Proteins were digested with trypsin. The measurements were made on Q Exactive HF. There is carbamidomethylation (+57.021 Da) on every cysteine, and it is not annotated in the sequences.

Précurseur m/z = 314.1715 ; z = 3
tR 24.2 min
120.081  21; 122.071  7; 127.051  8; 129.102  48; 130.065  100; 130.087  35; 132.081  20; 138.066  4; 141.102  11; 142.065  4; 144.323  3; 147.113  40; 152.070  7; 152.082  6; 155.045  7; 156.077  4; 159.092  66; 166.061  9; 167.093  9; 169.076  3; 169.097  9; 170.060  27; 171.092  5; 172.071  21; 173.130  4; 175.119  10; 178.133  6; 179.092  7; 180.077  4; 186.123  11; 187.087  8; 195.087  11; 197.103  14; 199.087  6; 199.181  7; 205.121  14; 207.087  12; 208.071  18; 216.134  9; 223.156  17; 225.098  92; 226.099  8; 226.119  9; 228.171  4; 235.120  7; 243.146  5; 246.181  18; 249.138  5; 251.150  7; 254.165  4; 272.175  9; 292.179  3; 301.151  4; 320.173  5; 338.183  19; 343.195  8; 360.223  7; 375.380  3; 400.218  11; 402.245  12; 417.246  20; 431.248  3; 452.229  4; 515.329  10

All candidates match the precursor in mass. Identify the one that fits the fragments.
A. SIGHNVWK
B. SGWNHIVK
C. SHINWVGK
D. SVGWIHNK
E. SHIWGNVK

E - SHIWGNVK. Matching b and y ions: 1 for A, 2 for B, 4 for C, 1 for D and 6 for E.

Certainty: 0.99
Fragment matches:
225.098  b2
159.092  imm. W
129.102  y1-H2O
147.113  y1
130.087  y1-NH3
417.246  y4
338.183  b3
246.181  y2
197.103  a2
207.087  b2-H2O
400.218  y4-NH3
343.195  y3-NH3
360.223  y3
320.173  b3-H2O
228.171  y2-H2O